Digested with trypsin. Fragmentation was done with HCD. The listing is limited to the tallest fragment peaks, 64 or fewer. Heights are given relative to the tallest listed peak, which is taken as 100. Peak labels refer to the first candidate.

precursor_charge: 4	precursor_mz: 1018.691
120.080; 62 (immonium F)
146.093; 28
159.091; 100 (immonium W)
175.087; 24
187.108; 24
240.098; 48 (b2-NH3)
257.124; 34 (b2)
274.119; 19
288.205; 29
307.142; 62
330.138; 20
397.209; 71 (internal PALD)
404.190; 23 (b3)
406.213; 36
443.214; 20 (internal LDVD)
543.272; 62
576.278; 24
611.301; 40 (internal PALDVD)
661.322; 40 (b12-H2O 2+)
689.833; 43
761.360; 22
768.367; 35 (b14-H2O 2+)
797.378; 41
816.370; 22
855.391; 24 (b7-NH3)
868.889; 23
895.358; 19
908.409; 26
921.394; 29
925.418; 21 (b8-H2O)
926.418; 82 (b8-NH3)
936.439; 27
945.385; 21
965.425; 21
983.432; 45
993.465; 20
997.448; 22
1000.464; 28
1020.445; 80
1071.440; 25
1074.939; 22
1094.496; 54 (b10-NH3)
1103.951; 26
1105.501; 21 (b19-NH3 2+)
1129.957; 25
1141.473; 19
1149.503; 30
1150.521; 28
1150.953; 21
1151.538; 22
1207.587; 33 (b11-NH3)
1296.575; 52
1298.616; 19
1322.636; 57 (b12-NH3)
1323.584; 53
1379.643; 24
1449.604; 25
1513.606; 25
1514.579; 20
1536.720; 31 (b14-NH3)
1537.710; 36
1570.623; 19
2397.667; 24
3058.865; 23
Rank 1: QQFPFHSAPALDVDWQNNMTFASC(cam)STDMC(cam)IHVC(cam)R selected as M+1 [0.20]; else QQFPFHSAPALDVDWQN(deam)NMTFASC(cam)STDMC(cam)IHVC(cam)R [0.20]; else QQFPFHSAPALDVDWQNN(deam)MTFASC(cam)STDMC(cam)IHVC(cam)R [0.15]; else something else [0.45]